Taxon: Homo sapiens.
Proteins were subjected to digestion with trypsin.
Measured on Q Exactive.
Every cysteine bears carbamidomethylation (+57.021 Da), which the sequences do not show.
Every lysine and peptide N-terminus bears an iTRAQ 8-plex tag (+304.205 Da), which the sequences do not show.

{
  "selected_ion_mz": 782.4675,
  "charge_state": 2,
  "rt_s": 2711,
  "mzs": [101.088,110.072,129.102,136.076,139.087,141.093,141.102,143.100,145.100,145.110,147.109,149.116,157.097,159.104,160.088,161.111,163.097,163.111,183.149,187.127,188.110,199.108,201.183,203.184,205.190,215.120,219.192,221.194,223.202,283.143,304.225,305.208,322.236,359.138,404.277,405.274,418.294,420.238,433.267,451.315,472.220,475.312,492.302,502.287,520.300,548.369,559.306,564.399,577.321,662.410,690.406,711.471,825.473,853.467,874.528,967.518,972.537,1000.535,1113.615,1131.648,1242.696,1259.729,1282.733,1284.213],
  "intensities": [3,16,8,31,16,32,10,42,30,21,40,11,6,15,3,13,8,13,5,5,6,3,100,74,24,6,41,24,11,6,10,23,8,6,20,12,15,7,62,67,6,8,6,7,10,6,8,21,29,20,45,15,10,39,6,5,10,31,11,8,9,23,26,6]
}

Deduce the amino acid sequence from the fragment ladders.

The precursor's neutral mass is 1562.920 Da, given m/z 782.4675 and charge 2+.

Reading from the C-terminal end, the y series starts at water plus a proton (19.018):
y1 451.315: +432.297 = K(+304.21)
y2 564.399: +113.084 = L/I
y3 711.471: +147.072 = F
y4 874.528: +163.057 = Y
Gap between the last y ion and the whole peptide (MH+): 689.40 = an unresolved gap

b series (read from the N-terminus; start 1.007, a proton):
b1 433.267: +432.260 = Q with the terminal +304.21
b2 520.300: +87.033 = S
b3 577.321: +57.021 = G
b4 690.406: +113.085 = L/I
b5 853.467: +163.061 = Y
b6 1000.535: +147.068 = F
b7 1113.615: +113.080 = L/I
MH+ - H2O - last b ion: 432.30 = K(+304.21)

The match is QSGLYFIK (calculated mass 1562.928 Da). These steps cannot tell L from I.

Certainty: 99%
Peak identities:
- y1, 451.315
- b1, 433.267
- b4, 690.406
- b5, 853.467
- b6, 1000.535
- immonium Y, 136.076
- b3, 577.321
- cleaved tag, 305.208
- y2, 564.399
- a4, 662.410
- y3, 711.471
- a1, 405.274
- b7, 1113.615
- b2, 520.300
- a6, 972.537
- a5, 825.473
- b3-H2O, 559.306
- b2-H2O, 502.287
- a2, 492.302
- y4, 874.528